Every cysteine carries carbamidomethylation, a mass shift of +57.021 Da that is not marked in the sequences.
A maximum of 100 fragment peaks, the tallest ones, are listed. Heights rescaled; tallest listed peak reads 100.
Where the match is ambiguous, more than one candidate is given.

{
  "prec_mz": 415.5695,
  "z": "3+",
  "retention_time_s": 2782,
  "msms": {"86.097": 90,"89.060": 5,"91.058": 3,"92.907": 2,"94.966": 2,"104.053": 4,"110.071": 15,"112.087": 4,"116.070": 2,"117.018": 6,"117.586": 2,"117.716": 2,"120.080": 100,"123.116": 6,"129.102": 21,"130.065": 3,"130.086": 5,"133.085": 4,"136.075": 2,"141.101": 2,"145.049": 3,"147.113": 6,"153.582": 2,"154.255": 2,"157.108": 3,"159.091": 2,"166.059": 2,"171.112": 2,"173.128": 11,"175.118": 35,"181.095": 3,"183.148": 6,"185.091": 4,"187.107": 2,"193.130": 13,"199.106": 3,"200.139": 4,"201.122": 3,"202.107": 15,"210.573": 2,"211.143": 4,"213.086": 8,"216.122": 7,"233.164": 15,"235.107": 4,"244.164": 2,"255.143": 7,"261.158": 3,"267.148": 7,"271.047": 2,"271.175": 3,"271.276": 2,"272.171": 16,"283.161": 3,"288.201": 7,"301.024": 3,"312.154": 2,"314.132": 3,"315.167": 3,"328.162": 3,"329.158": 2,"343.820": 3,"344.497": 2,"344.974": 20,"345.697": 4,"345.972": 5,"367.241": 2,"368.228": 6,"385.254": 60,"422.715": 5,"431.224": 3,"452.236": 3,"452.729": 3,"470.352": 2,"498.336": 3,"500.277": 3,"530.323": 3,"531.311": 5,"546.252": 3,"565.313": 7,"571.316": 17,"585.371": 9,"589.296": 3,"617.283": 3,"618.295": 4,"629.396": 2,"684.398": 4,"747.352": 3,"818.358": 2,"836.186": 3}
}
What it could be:
1. AKDPTFSIPIR: high, 99%
Elemental formula: C57H93N15O16 | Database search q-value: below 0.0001 | Precursor neutral mass: 1243.687 Da | Residues the ladder does not order: A1-K2, P4-F6
Annotated peaks: 86.097 -> Imm-L/I | 112.087 -> Imm-R-NH3 | 120.080 -> Imm-F | 157.108 -> y1-H2O | 171.112 -> int(PT-CO) | 173.128 -> int(SI-CO) | 175.118 -> y1 | 181.095 -> int(PT-H2O) | 183.148 -> int(IP-CO) | 185.091 -> int(DP-CO) | 193.130 -> y3^2 | 199.106 -> int(PT) | 200.139 -> b2 | 201.122 -> int(SI) | 211.143 -> int(IP) | 213.086 -> int(DP) | 235.107 -> int(FS) | 271.175 -> y2-NH3 | 288.201 -> y2 | 314.132 -> int(DPT) | 315.167 -> b3 | 367.241 -> y3-H2O | 368.228 -> y3-NH3 | 385.254 -> y3 | 498.336 -> y4 | 585.371 -> y5 | 747.352 -> b7

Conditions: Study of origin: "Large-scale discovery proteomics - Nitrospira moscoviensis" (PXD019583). Source organism: Nitrospira moscoviensis. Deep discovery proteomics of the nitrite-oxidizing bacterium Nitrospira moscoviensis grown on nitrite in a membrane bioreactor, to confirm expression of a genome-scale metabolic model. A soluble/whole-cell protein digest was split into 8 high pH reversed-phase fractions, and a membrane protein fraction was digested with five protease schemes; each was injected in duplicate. Experimental condition: run type: fraction series; strain: M-1; genome: NZ_CP011801.1; material: cells; medium: NOB mineral salts medium with nitrite; setting: membrane bioreactor, steady state; extract: soluble protein fraction, high pH reversed-phase fractionated; fraction: high pH fraction 6. Proteins were cut into peptides with trypsin. Instrument: Q Exactive.